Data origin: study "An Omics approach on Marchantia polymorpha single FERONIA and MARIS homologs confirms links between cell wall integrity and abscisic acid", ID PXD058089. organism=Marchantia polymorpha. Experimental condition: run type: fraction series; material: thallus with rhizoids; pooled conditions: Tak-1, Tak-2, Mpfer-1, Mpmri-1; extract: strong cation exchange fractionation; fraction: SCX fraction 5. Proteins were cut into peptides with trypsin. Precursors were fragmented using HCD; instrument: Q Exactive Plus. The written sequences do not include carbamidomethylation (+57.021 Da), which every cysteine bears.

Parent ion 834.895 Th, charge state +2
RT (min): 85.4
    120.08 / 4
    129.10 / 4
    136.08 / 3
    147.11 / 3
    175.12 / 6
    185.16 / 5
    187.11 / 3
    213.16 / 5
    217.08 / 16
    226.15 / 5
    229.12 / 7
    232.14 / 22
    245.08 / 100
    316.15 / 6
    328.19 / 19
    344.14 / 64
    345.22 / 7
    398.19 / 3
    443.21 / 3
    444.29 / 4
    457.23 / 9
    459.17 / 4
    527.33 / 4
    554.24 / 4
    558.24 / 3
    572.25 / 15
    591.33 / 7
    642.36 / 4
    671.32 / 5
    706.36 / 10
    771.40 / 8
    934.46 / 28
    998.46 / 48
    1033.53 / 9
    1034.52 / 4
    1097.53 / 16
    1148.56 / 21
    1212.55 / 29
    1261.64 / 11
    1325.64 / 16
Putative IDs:
- DEVLDVYEDM(+15.99)VLGR [very strong, 99%]
Monoisotopic mass: 1667.7713 Da
Matched intensity: 94%
Cleavages seen: 11 of 13
Taxon: Marchantia polymorpha
Neutral mass: 1667.775 Da
Matched peaks:
    120.08 / 4 (unassigned)
    129.10 / 4 (unassigned)
    136.08 / 3 (Y immonium)
    147.11 / 3 (unassigned)
    175.12 / 6 (y1)
    185.16 / 5 (int(VL-CO))
    187.11 / 3 (unassigned)
    213.16 / 5 (int(VL))
    217.08 / 16 (a2)
    226.15 / 5 (unassigned)
    229.12 / 7 (int(EV))
    232.14 / 22 (y2)
    245.08 / 100 (b2)
    316.15 / 6 (a3)
    328.19 / 19 (int(VLD))
    344.14 / 64 (b3)
    345.22 / 7 (y3)
    398.19 / 3 (unassigned)
    443.21 / 3 (unassigned)
    444.29 / 4 (y4)
    457.23 / 9 (b4)
    459.17 / 4 (unassigned)
    527.33 / 4 (y5-CH4SO)
    554.24 / 4 (b5-H2O)
    558.24 / 3 (unassigned)
    572.25 / 15 (b5)
    591.33 / 7 (y5)
    642.36 / 4 (y6-CH4SO)
    671.32 / 5 (b6)
    706.36 / 10 (y6)
    771.40 / 8 (y7-CH4SO)
    934.46 / 28 (y8-CH4SO)
    998.46 / 48 (y8)
    1033.53 / 9 (y9-CH4SO)
    1034.52 / 4 (unassigned)
    1097.53 / 16 (y9)
    1148.56 / 21 (y10-CH4SO)
    1212.55 / 29 (y10)
    1261.64 / 11 (y11-CH4SO)
    1325.64 / 16 (y11)